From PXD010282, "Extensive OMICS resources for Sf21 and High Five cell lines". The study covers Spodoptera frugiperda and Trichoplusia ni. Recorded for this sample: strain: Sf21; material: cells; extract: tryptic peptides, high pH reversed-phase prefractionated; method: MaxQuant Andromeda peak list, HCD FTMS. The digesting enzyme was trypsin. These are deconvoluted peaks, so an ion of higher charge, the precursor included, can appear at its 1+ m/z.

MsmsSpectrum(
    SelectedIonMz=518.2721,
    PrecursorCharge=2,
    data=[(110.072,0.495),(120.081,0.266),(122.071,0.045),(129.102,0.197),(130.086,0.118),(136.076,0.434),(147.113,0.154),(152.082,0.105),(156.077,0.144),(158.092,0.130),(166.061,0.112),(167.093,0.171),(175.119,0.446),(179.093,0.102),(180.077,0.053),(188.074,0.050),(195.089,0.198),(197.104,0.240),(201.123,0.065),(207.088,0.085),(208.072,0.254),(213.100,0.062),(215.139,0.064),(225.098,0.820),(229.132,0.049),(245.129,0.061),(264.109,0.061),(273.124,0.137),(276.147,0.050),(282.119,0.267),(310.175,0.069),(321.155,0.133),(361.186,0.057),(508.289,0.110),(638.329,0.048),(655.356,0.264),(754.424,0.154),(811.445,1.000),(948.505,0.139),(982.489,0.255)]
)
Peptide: SHGVFGLYR, 0.99
Elemental formula: C48H70N14O12
Calculated monoisotopic mass: 1034.5298 Da
Precursor mass error: -0.1 ppm
Cleavages seen: 6 of 8
Protein's organism: Spodoptera frugiperda
Marked peaks: 175.119 -> y(1), 508.289 -> y(4), 655.356 -> y(5), 754.424 -> y(6), 811.445 -> y(7), 948.505 -> y(8), 225.098 -> b(2), 282.119 -> b(3), 158.092 -> y(1)-NH3, 321.155 -> y(2)-NH3, 638.329 -> y(5)-NH3, 207.088 -> b(2)-H2O, 264.109 -> b(3)-H2O, 197.104 -> a(2), 167.093 -> internal HG-CO, 195.089 -> internal HG, 361.186 -> internal GVFG, 110.072 -> Imm-H, 120.081 -> Imm-F, 136.076 -> Imm-Y